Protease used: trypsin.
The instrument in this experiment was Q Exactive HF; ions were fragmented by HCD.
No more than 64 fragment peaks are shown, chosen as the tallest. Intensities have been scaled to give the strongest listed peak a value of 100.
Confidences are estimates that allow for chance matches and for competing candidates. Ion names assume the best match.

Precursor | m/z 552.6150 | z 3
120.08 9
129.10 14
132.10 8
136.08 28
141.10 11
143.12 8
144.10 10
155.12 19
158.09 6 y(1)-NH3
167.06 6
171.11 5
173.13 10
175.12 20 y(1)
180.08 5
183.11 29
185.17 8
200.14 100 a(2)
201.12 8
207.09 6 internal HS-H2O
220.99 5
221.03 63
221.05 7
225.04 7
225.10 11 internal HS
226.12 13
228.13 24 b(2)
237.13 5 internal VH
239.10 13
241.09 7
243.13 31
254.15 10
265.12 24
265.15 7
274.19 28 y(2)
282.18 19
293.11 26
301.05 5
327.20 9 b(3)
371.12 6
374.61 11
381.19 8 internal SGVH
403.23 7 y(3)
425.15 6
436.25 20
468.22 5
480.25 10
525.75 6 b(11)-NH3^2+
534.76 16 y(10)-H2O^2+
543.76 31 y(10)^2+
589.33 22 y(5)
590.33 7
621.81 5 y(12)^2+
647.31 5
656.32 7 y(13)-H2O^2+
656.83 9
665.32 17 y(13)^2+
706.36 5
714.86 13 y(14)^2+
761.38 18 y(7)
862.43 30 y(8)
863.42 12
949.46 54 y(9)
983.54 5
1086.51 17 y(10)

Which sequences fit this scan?
NLVSGVHSTGDSVEVR (prob. 0.99)

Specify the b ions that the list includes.
b2 and b3.

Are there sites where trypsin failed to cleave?
Missed cleavages: none.

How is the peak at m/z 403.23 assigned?
mz=403.23; ion=y(3); description=the last 3 residues (EVR), charge 1+